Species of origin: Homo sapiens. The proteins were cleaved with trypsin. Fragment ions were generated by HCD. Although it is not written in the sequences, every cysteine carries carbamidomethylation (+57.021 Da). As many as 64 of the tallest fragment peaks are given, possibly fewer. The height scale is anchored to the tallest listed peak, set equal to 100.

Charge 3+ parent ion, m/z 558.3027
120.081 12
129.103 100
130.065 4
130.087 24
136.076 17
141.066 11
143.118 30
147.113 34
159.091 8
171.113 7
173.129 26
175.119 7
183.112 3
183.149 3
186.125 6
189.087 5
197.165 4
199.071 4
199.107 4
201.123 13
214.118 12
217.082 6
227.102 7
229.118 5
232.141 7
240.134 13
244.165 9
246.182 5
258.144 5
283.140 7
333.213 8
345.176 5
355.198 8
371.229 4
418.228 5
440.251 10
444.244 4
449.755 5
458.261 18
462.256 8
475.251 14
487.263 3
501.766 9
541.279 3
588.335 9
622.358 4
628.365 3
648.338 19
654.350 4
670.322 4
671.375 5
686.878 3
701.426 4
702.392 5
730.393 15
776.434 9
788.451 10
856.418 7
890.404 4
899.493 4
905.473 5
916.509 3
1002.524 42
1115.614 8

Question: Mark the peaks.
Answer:
m/z 147.113: y1 +K
m/z 246.182: y2 +V
m/z 333.213: y3 +S
m/z 462.256: y4 +E
m/z 648.338: y5 +W
m/z 776.434: y6 +K
m/z 905.473: y7 +E
m/z 1002.524: y8 +P
m/z 501.766: y8++
m/z 1115.614: y9 +L
m/z 622.358: y10++ +K
m/z 686.878: y11++ +E
m/z 730.393: y12++ +S
m/z 487.263: y12+++
m/z 214.118: b2 +[Carbamyl]-GL
m/z 671.375: b6
m/z 129.103: y1-H2O
m/z 130.087: y1-NH3
m/z 444.244: y4-H2O
m/z 283.140: b3-H2O
m/z 654.350: b6-NH3
m/z 186.125: a2
m/z 345.176: SEK internal
m/z 355.198: PEK internal
m/z 371.229: EKL internal
m/z 458.261: LSEK internal
m/z 541.279: PEKW internal
m/z 670.322: PEKWE internal
m/z 159.091: immonium W

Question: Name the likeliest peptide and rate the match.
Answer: [Carbamyl]-GLSEKLPEKWESVK
Conf.: high